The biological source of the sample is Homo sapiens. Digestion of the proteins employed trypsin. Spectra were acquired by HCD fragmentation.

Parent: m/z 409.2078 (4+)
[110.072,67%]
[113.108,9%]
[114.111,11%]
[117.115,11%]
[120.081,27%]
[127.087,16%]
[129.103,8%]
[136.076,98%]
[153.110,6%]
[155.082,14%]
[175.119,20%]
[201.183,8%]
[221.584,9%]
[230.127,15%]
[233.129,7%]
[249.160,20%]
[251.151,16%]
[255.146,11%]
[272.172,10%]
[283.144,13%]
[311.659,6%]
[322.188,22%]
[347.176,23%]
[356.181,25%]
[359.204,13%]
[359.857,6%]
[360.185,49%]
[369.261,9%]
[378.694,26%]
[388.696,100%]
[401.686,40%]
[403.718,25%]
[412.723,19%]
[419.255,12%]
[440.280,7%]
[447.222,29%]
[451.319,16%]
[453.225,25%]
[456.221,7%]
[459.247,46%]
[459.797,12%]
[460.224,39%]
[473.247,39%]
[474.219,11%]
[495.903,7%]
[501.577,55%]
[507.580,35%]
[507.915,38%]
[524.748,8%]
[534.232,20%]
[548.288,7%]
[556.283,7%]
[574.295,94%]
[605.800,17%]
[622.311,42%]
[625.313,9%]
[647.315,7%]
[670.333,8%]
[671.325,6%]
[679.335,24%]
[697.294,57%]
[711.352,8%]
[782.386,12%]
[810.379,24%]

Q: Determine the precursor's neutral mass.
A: Applying (m/z − 1.00728) × 4 yields 1632.802 Da.

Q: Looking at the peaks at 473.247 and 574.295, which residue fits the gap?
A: The interval measures 101.048 and matches threonine (T), residue mass 101.048.

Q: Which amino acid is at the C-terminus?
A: R = arginine.

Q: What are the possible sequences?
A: IYFDRDLHTNSPR (very strong, 99%)

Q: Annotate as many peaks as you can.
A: Imm-H at 110.07, Imm-F at 120.08, Imm-Y at 136.08, y1 at 175.12, a2 at 249.16, internal LH at 251.15, y2-NH3 at 255.15, y2 at 272.17, y6-H2O 2+ at 347.18, y6 2+ at 356.18, y3 at 359.20, y7-H2O 2+ at 403.72, y7 2+ at 412.72, y11 3+ at 453.23, y4-NH3 at 456.22, y4 at 473.25, y12 3+ at 507.58, y12 3+ isotope at 507.92, internal FDRD at 534.23, y9 2+ at 548.29, y5-H2O at 556.28, y5 at 574.30, y10 2+ at 605.80, y11-H2O 2+ at 670.33, y11 2+ at 679.34, y6 at 711.35, a6 at 782.39, b6 at 810.38

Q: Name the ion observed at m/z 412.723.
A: The ion at m/z 412.723 is y7 2+, corresponding to the last 7 residues (LHTNSPR), charge 2+.

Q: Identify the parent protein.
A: Phosphatidylserine decarboxylase proenzyme, mitochondrial (PISD, Q9UG56), residues 331 to 343.

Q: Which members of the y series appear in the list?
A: y1, y2, y3, y4, y5, y6, y7, y9, y10, y11 and y12.

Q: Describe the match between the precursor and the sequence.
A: The m/z calculates to 409.2075, so the error is +0.8 ppm.